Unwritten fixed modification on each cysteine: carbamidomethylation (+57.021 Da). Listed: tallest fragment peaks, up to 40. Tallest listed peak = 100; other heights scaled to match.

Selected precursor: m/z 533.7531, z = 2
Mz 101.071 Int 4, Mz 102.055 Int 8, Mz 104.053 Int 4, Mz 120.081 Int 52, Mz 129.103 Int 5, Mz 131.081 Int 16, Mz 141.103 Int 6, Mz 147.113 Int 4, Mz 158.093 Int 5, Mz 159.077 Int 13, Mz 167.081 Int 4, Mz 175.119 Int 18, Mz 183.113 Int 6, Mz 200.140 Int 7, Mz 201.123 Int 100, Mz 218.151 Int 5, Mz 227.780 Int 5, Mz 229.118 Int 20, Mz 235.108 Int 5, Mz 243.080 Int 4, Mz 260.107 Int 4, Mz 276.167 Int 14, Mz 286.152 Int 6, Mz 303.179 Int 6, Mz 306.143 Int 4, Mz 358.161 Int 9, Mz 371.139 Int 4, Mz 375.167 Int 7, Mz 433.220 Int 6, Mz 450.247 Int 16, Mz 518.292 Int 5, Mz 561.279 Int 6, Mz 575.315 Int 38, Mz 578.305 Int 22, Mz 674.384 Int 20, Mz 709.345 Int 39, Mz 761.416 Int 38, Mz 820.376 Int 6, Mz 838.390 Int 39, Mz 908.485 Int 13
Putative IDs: {"DLEMQFQR": "secure"}
Modifications: none
Elemental formula: C45H71N13O15S
Calculated monoisotopic mass: 1065.4913 Da
Error: +0.3 ppm
Backbone bonds with an ion: 6 of 7
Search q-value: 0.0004
Protein's organism: Mus musculus
Identified fragments:
201.123: a2+
120.081: Imm-F
838.390: y6+
709.345: y5+
578.305: y4+
229.118: b2+
175.119: y1+
450.247: y3+
358.161: b3+
102.055: Imm-E
433.220: y3-NH3+
303.179: y2+
286.152: y2-NH3+
820.376: y6-H2O+
561.279: y4-NH3+
158.093: y1-NH3+
104.053: Imm-M
101.071: Imm-Q
260.107: internal MQ

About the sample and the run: The sample is from Mus musculus. Conditions of this sample: strain: PWK/PhJ; material: heart. The proteins had been digested by trypsin. MS instrument: Orbitrap Exploris 480 | fragmentation: HCD.